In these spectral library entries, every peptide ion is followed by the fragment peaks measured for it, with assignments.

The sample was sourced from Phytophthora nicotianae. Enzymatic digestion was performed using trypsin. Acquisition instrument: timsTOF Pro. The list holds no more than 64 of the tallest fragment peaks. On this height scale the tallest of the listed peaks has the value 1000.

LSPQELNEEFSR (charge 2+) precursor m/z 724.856
226.12 <16> <int. PQ>
355.16 <23> <int. PQE>
407.16 <11>
426.23 <11> <b4+>
442.19 <10>
536.78 <14>
567.26 <21>
576.30 <11>
613.97 <11>
616.29 <56> <y10-NH3++>
651.35 <11>
659.34 <21>
667.31 <11> <y5+>
668.32 <29> <y11++>
716.85 <26>
726.80 <16>
781.36 <27> <y6+>
843.41 <11>
894.43 <53> <y7+>
896.00 <12>
896.43 <15>
997.33 <11>
1005.46 <12> <y8-H2O+>
1023.48 <145> <y8+>
1057.46 <11>
1151.54 <17> <y9+>
1248.59 <1000> <y10+>
1284.65 <10>
1314.65 <18>
1336.63 <103>
1403.71 <17>
1430.69 <65>
1448.71 <175> <p+>
Estimated confidence: 99%

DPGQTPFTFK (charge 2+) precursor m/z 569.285
270.11 <28> <b3+>
287.14 <46>
294.19 <37>
384.19 <73> <int. PGQT>
394.18 <30>
395.23 <56> <y3+>
398.18 <124>
411.20 <24>
455.20 <43>
471.22 <47> <a5+>
475.24 <33>
481.21 <47>
499.22 <165> <b5+>
502.77 <127> <y9-H2O++>
521.28 <28>
537.26 <34>
543.28 <73>
551.77 <86>
552.27 <138>
603.33 <25>
606.35 <59>
614.31 <40>
621.34 <32> <y5-H2O+>
639.35 <1000> <y5+>
673.42 <34>
675.36 <36>
703.38 <38>
718.34 <26>
721.81 <38>
722.39 <121> <y6-H2O+>
726.34 <36>
728.43 <26>
740.40 <957> <y6+>
743.33 <62> <b7+>
760.36 <25>
761.36 <44>
766.38 <43>
777.39 <25>
780.37 <28>
826.38 <66> <b8-H2O+>
833.41 <81>
844.39 <59> <b8+>
850.42 <29>
851.44 <193> <y7-NH3+>
868.46 <214> <y7+>
870.46 <58>
878.43 <99>
889.48 <51>
907.46 <90> <y8-H2O+>
908.45 <202> <y8-NH3+>
913.45 <73>
925.48 <846> <y8+>
927.48 <55>
946.44 <29>
991.46 <65> <b9+>
1005.51 <268> <y9-NH3+>
1022.53 <454> <y9+>
1025.51 <27>
1033.52 <57>
1043.49 <78>
1083.60 <142>
1119.56 <458>
1125.61 <38>
1137.57 <969> <p+>
Estimated confidence: 99%

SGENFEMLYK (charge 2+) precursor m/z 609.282
252.11 <145>
324.57 <106>
388.15 <170> <b4+>
398.18 <198>
409.20 <177>
423.27 <120> <y3+>
437.21 <109>
467.71 <226>
472.18 <96>
529.73 <174>
544.27 <108>
554.30 <201> <y4+>
557.26 <142> <y9-NH3++>
562.26 <251>
566.27 <98>
569.27 <105>
571.25 <138>
582.29 <97>
600.79 <299>
632.24 <138>
639.25 <100>
647.14 <109>
648.14 <545>
650.29 <149>
651.27 <152>
657.28 <188>
666.33 <138> <y5-NH3+>
683.35 <431> <y5+>
684.33 <828>
694.32 <131>
701.30 <133>
705.36 <156>
761.39 <252>
764.41 <243>
787.33 <168>
795.31 <101> <b7+>
804.36 <138>
821.45 <474>
830.41 <1000> <y6+>
841.35 <315>
850.41 <233>
858.36 <187>
862.43 <104>
875.39 <225>
890.41 <164>
901.35 <100>
916.39 <145>
917.47 <359>
919.44 <113>
932.41 <242>
944.46 <856> <y7+>
960.39 <120>
964.44 <117>
966.46 <104>
1002.42 <166>
1006.45 <205>
1028.48 <153>
1045.47 <143>
1073.51 <214> <y8+>
1126.45 <206>
1130.53 <104> <y9+>
1155.52 <196>
1216.67 <402>
1218.59 <768>
Estimated confidence: 99%